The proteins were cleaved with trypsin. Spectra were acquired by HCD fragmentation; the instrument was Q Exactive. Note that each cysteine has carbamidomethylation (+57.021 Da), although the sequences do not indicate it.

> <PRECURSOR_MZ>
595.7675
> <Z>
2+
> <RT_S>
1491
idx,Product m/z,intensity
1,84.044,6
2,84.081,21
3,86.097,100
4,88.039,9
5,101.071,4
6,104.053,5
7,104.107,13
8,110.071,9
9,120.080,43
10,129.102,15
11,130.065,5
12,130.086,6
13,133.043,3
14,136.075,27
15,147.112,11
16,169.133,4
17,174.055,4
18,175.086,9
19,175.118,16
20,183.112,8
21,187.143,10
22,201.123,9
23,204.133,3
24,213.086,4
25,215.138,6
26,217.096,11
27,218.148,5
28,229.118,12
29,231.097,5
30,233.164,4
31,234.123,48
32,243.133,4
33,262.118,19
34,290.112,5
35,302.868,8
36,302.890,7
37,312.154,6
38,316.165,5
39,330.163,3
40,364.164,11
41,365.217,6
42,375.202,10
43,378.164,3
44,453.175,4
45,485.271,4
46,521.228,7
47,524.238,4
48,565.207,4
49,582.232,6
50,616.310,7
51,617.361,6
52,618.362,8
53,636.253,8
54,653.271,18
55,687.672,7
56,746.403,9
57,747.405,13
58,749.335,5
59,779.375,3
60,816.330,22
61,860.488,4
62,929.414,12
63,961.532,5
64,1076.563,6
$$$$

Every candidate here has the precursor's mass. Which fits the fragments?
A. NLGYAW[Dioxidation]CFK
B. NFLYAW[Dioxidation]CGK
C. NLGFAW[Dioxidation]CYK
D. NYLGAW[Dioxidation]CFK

Choice B, NFLYAW[Dioxidation]CGK. The b and y ion matches total 1 for A, 9 for B, 1 for C and 1 for D.

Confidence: fairly high, 90%
Peak assignments: imm. K-NH3 at 84.081, imm. L/I at 86.097, imm. F at 120.080, y1-H2O at 129.102, y1-NH3 at 130.086, imm. C(cam) at 133.043, imm. Y at 136.075, y1 at 147.112, y2 at 204.133, a2 at 234.123, b2 at 262.118, AW[Dioxidation] internal at 290.112, y3 at 364.164, b3 at 375.202, YAW[Dioxidation] internal at 453.175, y4-NH3 at 565.207, y4 at 582.232, y5 at 653.271, y6 at 816.330, y7 at 929.414